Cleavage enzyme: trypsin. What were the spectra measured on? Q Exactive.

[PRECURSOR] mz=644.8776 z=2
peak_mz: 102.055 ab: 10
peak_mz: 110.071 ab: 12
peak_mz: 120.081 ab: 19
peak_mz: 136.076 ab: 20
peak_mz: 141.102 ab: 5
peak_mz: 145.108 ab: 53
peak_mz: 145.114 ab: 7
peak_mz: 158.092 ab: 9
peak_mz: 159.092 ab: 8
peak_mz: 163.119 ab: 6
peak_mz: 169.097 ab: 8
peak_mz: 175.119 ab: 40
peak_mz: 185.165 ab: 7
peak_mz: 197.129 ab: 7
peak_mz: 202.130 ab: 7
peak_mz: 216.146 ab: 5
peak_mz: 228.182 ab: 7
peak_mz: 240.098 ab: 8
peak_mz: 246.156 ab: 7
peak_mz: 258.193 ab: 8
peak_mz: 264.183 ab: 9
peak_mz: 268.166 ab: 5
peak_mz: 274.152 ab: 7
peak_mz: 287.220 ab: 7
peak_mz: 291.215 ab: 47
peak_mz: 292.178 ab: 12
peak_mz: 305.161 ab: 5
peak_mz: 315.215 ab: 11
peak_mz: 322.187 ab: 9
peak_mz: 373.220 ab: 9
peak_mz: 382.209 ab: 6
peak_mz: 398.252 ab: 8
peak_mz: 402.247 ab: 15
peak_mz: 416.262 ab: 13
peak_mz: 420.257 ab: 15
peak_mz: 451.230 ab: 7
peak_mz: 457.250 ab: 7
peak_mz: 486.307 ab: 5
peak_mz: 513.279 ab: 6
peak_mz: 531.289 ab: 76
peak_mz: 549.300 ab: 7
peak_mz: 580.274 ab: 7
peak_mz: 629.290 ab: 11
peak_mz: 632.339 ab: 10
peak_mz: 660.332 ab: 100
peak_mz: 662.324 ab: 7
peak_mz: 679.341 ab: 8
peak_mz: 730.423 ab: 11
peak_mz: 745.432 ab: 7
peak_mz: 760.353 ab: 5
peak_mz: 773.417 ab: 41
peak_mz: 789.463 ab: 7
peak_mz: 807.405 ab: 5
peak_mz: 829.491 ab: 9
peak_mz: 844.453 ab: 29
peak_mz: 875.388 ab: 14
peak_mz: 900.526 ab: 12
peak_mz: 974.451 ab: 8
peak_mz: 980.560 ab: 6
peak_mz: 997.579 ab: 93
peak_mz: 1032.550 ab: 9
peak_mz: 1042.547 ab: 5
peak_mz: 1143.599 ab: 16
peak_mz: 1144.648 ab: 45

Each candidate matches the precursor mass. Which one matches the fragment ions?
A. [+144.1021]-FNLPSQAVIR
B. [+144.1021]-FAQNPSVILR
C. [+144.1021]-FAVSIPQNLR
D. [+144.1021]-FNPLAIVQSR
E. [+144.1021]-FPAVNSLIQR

Choice E, [+144.1021]-FPAVNSLIQR. In terms of matched b and y ions, the counts are 3 for A, 3 for B, 4 for C, 3 for D and 7 for E.

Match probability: 0.99
Identified fragments: y1 at 175.119, y3 at 416.262, y6 at 730.423, y7 at 829.491, y8 at 900.526, y9 at 997.579, b1 at 292.178, y1-NH3 at 158.092, y3-H2O at 398.252, y9-NH3 at 980.560, a1 at 264.183, int PAV at 268.166, int PAVN at 382.209, immonium F at 120.081, tag ion at 145.108